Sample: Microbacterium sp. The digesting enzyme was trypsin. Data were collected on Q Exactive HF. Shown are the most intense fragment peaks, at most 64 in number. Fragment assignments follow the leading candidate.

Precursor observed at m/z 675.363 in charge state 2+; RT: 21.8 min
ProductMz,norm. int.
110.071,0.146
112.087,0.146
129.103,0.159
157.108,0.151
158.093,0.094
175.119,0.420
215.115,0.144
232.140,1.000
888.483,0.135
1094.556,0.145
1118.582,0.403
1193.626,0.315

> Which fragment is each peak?
175.119 y1
232.140 y2
1094.556 y9
1193.626 y10
888.483 b7
1118.582 b9
157.108 y1-H2O
158.093 y1-NH3
215.115 y2-NH3
112.087 immonium R-NH3

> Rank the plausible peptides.
RVVEQYITEGR (secure)